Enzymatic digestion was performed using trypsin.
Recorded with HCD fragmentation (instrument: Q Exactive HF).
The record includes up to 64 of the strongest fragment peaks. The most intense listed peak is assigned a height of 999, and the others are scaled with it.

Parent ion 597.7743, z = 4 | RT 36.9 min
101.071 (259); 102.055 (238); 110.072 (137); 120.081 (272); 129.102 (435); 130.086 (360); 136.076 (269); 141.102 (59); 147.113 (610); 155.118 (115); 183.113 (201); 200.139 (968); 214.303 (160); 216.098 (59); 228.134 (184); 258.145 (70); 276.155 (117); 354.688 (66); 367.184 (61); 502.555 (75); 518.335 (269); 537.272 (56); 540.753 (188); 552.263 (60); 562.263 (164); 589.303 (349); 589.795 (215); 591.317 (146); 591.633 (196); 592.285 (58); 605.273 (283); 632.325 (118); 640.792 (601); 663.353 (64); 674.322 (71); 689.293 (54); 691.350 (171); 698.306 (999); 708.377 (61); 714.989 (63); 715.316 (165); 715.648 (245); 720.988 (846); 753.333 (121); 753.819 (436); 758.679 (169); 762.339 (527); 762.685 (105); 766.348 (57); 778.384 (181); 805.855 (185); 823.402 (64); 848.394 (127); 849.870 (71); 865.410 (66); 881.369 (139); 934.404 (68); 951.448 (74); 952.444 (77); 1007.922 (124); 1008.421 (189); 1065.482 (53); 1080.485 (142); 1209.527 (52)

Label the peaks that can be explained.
[(101.071, "immonium Q"), (102.055, "immonium E"), (120.081, "immonium F"), (129.102, "y1-H2O"), (130.086, "y1-NH3"), (136.076, "immonium Y"), (147.113, "y1"), (200.139, "a2"), (216.098, "SQ internal"), (228.134, "b2"), (258.145, "y2-H2O"), (276.155, "y2"), (354.688, "y5++"), (540.753, "y8++"), (552.263, "y4"), (562.263, "REFE internal"), (605.273, "y9++"), (640.792, "y10++"), (663.353, "a6"), (674.322, "b6-NH3"), (689.293, "y11-H2O++"), (691.350, "b6"), (698.306, "y11++"), (708.377, "y5"), (720.988, "y18+++"), (753.333, "y12-H2O++"), (753.819, "y12-NH3++"), (758.679, "y19+++"), (762.339, "y12++"), (778.384, "b7"), (805.855, "y13++"), (823.402, "y6"), (848.394, "b8-NH3"), (865.410, "b8"), (951.448, "y7"), (952.444, "y7 isotope"), (1080.485, "y8"), (1209.527, "y9")]

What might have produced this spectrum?
NLSRGYSSQDAEEQDREFEK, 99%

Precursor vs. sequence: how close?
The calculated m/z comes out at 597.7729, for an error of +2.3 ppm.

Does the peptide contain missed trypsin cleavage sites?
2, namely after R4 and R16.

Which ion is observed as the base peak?
At m/z 698.306: y11++, corresponding to the last 11 residues (DAEEQDREFEK), charge 2+.

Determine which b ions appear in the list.
b2, b6, b7 and b8.